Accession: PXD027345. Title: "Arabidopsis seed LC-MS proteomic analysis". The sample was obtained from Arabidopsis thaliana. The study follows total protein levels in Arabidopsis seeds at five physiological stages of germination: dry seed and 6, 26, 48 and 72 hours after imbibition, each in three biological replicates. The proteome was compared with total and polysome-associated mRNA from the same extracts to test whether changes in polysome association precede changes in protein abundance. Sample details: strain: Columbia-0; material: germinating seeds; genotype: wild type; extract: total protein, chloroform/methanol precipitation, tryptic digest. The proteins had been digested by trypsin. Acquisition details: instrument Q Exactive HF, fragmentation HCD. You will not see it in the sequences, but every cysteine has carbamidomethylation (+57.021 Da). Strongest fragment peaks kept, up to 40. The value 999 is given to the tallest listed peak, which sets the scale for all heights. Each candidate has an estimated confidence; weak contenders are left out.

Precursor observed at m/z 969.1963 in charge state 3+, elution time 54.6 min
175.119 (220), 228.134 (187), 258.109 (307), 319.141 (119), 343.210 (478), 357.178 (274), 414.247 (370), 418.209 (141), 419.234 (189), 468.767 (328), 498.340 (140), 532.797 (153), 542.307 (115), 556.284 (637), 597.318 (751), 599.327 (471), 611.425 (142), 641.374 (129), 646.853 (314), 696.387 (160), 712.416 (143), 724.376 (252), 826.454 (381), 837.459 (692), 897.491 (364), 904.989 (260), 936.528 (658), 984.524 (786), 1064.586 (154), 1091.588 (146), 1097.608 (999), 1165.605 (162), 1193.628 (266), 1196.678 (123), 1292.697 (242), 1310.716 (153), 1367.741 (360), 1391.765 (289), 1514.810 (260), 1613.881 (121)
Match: RANVDPALVQEVVFGNVLSANLGQAPAR
Match probability: 99%
Formula: C127H209N39O39
Calculated mass: 2904.5570 Da
Precursor mass error: +3.5 ppm
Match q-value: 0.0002
Residues whose order the peaks leave open: R1-D5, P6-A7, P26-A27
Fragment ions:
175.119 → y1
228.134 → internal VQ
258.109 → internal QE
319.141 → internal FGN
343.210 → y3
357.178 → internal VQE
414.247 → y4
418.209 → internal VFGN
419.234 → b8^2+
468.767 → b9^2+
532.797 → b10^2+
542.307 → y5
556.284 → b5
597.318 → b11^2+
599.327 → y6
646.853 → b12^2+
696.387 → b13^2+
712.416 → y7
724.376 → b7
826.454 → y8
837.459 → b8
897.491 → y9
904.989 → b17^2+
936.528 → b9
984.524 → y10
1064.586 → b10
1097.608 → y11
1193.628 → b11
1196.678 → y12
1292.697 → b12
1310.716 → y13
1367.741 → y14
1391.765 → b13
1514.810 → y15
1613.881 → y16